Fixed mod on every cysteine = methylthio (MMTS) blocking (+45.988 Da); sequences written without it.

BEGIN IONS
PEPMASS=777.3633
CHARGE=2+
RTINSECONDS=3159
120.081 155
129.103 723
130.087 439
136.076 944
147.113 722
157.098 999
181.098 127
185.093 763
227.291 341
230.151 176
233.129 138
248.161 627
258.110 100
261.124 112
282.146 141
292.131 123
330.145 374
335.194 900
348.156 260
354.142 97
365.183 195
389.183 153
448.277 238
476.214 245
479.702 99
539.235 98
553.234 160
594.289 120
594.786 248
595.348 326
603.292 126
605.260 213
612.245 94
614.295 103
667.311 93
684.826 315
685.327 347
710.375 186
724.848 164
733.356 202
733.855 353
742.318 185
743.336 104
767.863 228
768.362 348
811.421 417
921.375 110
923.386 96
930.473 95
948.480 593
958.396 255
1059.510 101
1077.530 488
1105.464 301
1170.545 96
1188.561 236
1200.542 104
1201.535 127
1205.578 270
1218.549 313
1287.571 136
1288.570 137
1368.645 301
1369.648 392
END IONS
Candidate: SPYQEHTDFLSTK at M+1
Confidence in the match: 0.90
Competing matches: n/a
Chemical formula: C69H101N17O24; Calculated mass: 1551.7205 Da; Share of listed intensity explained: 90%; Residues whose order the peaks leave open: none
Annotation: {"157.098": "a2", "136.076": "imm Y", "335.194": "y3", "185.093": "b2", "129.103": "y1-H2O", "147.113": "y1", "248.161": "y2", "948.480": "y8", "1077.530": "y9", "130.087": "y1-NH3", "811.421": "y7", "1369.648": "y11 iso1", "330.145": "b3-H2O", "733.855": "y12²⁺ iso1", "768.362": "precursor-NH3²⁺", "685.327": "y11²⁺ iso1", "595.348": "y5", "684.826": "y11²⁺", "1218.549": "b10", "1105.464": "b9", "1368.645": "y11", "1205.578": "y10", "348.156": "b3", "958.396": "b8", "594.786": "y10-NH3²⁺", "476.214": "b4", "448.277": "y4", "1188.561": "y10-NH3", "767.863": "precursor-H2O²⁺", "605.260": "b5", "733.356": "y12²⁺", "710.375": "y6", "742.318": "b6", "230.151": "y2-H2O", "724.848": "y12-NH3²⁺", "553.234": "b9²⁺", "120.081": "imm F", "389.183": "internal-PYQ", "233.129": "internal-PY-CO", "1288.570": "b11-H2O iso1", "1287.571": "b11-H2O", "603.292": "y10²⁺", "292.131": "internal-YQ", "594.289": "y10-H2O²⁺", "261.124": "internal-PY", "1200.542": "b10-H2O", "1059.510": "y9-H2O", "258.110": "internal-QE", "479.702": "b8²⁺", "354.142": "internal-HTD", "930.473": "y8-H2O"}

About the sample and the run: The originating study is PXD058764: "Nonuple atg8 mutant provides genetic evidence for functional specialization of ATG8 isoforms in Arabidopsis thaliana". The sample was prepared from Arabidopsis thaliana. The sample: strain: Col-0; material: seedlings, 7-day-old; extract: streptavidin pull-down of biotinylated proteins, on-bead trypsin digest. Protease: trypsin. Peptides were fragmented with HCD and the spectra were recorded on Orbitrap Exploris 480.